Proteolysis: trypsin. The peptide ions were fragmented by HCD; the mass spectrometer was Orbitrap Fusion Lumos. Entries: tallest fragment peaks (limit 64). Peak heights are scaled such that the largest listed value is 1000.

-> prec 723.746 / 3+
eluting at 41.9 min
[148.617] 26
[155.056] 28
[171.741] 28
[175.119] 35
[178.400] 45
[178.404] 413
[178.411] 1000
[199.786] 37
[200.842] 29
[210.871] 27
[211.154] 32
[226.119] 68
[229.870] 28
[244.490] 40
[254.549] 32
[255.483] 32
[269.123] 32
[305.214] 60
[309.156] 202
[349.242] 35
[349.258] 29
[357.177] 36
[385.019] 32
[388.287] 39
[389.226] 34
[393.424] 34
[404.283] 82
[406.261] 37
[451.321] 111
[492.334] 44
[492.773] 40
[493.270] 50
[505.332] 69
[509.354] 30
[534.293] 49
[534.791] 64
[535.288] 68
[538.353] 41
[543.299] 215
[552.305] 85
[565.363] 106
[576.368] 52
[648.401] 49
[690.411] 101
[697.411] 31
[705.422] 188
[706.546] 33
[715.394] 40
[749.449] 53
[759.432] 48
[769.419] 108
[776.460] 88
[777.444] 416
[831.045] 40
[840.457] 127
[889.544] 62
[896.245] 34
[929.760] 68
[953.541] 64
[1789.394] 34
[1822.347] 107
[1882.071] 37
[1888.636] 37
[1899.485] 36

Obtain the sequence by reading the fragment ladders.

The precursor at m/z 723.746, charge 3+, has a neutral mass of 2168.216 Da.

Starting from water plus a proton (19.018), the y series reads from the C-terminus:
y1 451.321: +432.303 = K(+304.21)
y2 565.363: +114.042 = N
y4 769.419: +204.056 = perhaps G + M(+15.99) (order unknown)
y5 840.457: +71.038 = A
y6 953.541: +113.084 = L/I
From the last y ion to the intact peptide (MH+): 1215.68 = a gap that this step does not resolve

Reading from the N-terminal end, the b series starts at a proton (1.007):
b1 406.261: +405.254 = T with the terminal +304.21
b2 505.332: +99.071 = V
b3 576.368: +71.036 = A
b4 690.411: +114.043 = N
b5 777.444: +87.033 = S

b 777.444 plus y 953.541 differs from the neutral mass plus two protons by 439.25 = a gap that this step does not resolve

Reading, N- to C-terminus: [TMTpro]-TVANS[439.25]LA[204.056]NK[TMTpro] (unresolved stretches are given as masses). L = Leu or Ile.

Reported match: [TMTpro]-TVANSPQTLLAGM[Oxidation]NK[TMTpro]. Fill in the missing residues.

PQTL weighs 439.243, for the gap of 439.25.
GM[Oxidation] weighs 204.057, for the gap of 204.056.
Calculated mass 2168.212 Da; observed 2168.216 Da.

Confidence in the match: very high, 99%
Peak annotations: y1 451.321, y2 565.363, y4 769.419, y5 840.457, y6 953.541, b1 406.261, b2 505.332, b3 576.368, b4 690.411, b5 777.444, y3-CH4SO 648.401, y4-CH4SO 705.422, y5-CH4SO 776.460, y6-CH4SO 889.544, b5-H2O 759.432, a5 749.449, tag ion 305.214